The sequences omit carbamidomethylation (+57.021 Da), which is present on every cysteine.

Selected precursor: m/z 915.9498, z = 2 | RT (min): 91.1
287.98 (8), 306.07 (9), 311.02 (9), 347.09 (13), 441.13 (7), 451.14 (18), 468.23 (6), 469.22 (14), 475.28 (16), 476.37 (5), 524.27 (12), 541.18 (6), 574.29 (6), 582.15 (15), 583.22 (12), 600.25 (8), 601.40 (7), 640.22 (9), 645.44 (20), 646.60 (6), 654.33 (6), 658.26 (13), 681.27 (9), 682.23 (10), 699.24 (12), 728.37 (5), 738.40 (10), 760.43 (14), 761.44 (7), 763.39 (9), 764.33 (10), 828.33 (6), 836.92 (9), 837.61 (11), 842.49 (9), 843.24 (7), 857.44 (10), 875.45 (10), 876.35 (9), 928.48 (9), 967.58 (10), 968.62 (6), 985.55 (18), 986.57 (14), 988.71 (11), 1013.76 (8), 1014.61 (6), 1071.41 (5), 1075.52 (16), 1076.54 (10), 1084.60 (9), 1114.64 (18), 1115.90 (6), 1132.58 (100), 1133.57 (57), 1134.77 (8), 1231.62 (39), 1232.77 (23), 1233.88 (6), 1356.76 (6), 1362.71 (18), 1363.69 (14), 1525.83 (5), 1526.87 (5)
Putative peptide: SAFYMVGSIDDAVKKAE, very high, 99%
Elemental formula: C81H127N19O27S
Calculated mass: 1829.8870 Da
Intensity explained: 71%
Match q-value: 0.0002
Protein match: ATP synthase subunit beta, mitochondrial (atp2, P22068)
Position in protein: 501-517
Protein's organism: Schizosaccharomyces pombe
Measured neutral mass: 1829.885 Da
Residues whose order the peaks leave open: S1-A2, S8-I9, K15-A16
What each peak is:
347.09 → y3
475.28 → y4
574.29 → y5
645.44 → y6
760.43 → y7
875.45 → y8
1075.52 → y10
1132.58 → y11
1231.62 → y12
1362.71 → y13
1525.83 → y14
763.39 → y14^2+
836.92 → y15^2+
306.07 → b3
469.22 → b4
600.25 → b5
699.24 → b6
1071.41 → b10
1356.76 → b13
842.49 → b16^2+
857.44 → y8-18
1114.64 → y11-18
287.98 → b3-18
451.14 → b4-18
582.15 → b5-18
681.27 → b6-18
738.40 → b7-18
441.13 → a4
728.37 → a7
928.48 → a9
476.37 → y4 isotope
646.60 → y6 isotope
761.44 → y7 isotope
1076.54 → y10 isotope
1133.57 → y11 isotope
1232.77 → y12 isotope
1363.69 → y13 isotope
1526.87 → y14 isotope

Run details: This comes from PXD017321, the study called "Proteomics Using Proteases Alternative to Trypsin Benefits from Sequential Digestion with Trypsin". Biological source: Schizosaccharomyces pombe OY26. The study compares proteases alternative to trypsin (elastase, AspN, GluC, chymotrypsin, proteinase K), alone or in sequential digestion with trypsin, for protein identification and sequence coverage in fission yeast whole cell lysates. The runs deposited here are replicate digests of one lysate with AspN or GluC. Sample conditions: strain: oy26; material: whole cell lysate; extract: in-gel digest with GluC. The peptides come from proteins digested with Glu-C. Measured on LTQ Orbitrap Elite (CID). Fragment m/z values are accurate only to about 0.5.